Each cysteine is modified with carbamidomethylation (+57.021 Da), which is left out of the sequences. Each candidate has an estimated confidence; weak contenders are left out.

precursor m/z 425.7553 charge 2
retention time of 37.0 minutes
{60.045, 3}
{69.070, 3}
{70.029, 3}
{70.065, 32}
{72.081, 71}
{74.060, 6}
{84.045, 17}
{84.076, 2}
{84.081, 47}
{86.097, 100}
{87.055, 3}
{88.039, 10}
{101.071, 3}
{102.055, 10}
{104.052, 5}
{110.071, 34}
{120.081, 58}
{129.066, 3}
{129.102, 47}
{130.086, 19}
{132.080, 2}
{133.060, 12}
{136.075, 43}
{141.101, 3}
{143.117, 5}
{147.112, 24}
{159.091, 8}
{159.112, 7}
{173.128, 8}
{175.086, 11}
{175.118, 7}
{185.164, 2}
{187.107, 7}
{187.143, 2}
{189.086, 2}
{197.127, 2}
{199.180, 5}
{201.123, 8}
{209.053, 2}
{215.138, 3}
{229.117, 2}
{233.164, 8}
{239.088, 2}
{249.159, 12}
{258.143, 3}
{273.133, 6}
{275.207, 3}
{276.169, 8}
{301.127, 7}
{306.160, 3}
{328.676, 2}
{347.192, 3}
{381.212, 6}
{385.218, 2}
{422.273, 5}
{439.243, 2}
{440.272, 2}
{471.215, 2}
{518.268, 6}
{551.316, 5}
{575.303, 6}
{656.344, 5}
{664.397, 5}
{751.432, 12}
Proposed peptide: VSLEFKK (0.99)
Mods: none
Formula: C40H67N9O11
Mass error: +0.1 ppm
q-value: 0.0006
Order not shown by the fragments: none
Peak assignments: 147.112: y1 +K; 275.207: y2 +K; 422.273: y3 +F; 551.316: y4 +E; 664.397: y5 +L; 751.432: y6 +S; 187.107: b2 +VS; 129.102: y1-H2O; 130.086: y1-NH3; 159.112: a2; 173.128: int SL-CO; 201.123: int SL; 276.169: int FK; 60.045: immonium S; 72.081: immonium V; 84.045: immonium E-H2O; 84.081: immonium K-NH3; 86.097: immonium L/I; 102.055: immonium E; 120.081: immonium F

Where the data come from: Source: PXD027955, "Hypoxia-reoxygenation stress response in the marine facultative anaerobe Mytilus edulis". Source species: Mytilus edulis. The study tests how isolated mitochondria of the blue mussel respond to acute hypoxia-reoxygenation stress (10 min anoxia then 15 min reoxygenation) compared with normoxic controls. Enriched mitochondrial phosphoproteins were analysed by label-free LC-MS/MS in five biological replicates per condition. For digestion, trypsin was used. The experiment used Q Exactive as its mass spectrometer.